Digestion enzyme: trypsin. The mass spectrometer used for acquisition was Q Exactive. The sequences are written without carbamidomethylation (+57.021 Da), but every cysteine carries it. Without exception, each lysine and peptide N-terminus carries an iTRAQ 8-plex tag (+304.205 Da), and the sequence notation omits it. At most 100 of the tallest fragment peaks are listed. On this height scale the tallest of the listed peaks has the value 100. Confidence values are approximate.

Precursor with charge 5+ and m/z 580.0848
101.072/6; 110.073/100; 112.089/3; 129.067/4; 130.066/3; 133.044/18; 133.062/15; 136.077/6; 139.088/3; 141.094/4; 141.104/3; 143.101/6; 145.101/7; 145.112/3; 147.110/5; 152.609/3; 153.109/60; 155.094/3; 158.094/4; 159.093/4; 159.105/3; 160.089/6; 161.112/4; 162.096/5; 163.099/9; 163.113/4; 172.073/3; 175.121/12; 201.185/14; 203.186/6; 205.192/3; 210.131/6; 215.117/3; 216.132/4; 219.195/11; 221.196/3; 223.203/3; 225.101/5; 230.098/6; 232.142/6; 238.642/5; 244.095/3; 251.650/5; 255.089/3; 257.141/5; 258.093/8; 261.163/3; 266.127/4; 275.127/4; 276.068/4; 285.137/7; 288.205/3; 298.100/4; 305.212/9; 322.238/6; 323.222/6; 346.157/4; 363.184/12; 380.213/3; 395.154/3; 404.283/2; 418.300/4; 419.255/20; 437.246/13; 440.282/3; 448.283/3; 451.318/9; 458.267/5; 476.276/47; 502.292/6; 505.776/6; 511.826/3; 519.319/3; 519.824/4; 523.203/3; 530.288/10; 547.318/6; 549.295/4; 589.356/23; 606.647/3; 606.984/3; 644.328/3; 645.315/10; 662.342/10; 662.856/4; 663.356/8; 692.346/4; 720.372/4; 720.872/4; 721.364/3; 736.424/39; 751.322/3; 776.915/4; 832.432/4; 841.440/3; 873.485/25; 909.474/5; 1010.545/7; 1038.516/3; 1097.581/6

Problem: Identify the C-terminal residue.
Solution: Arginine, written R.

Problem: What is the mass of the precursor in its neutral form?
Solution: It is 2895.388 Da, since (m/z − 1.00728) × 5 gives that value.

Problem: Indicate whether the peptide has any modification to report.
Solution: No, none to report.

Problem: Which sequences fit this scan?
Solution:
1) NGADCPCHQLDNLSHHFLIMGR | highly likely

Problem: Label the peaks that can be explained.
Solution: 175.121 (y1); 232.142 (y2); 363.184 (y3); 589.356 (y5); 736.424 (y6); 873.485 (y7); 437.246 (y7++); 1010.545 (y8); 505.776 (y8++); 1097.581 (y9); 549.295 (y9++); 662.856 (y11++); 720.372 (y12++); 776.915 (y13++); 909.474 (y15++); 606.647 (y15+++); 692.346 (y17+++); 419.255 (b1); 547.318 (b3); 662.342 (b4); 158.094 (y1-NH3); 215.117 (y2-NH3); 346.157 (y3-NH3); 832.432 (y14-NH3++); 458.267 (b2-H2O); 530.288 (b3-NH3); 645.315 (b4-NH3); 448.283 (a2); 519.319 (a3); 129.067 (int. GA); 225.101 (int. SH); 230.098 (int. CP-CO); 244.095 (int. GAD); 257.141 (int. HF-CO); 258.093 (int. CP); 261.163 (int. FL); 266.127 (int. HQ); 275.127 (int. HH); 276.068 (int. DC); 285.137 (int. HF); 298.100 (int. CH); 395.154 (int. PCH); 751.322 (int. PCHQLD); 101.072 (immonium Q); 110.073 (immonium H); 112.089 (immonium R-NH3); 133.044 (immonium C(cam)); 606.984 (y15+++ iso1); 720.872 (y12++ iso1)

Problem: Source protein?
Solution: Secreted frizzled-related protein 1 (SFRP1, Q8N474), residues 252 to 273.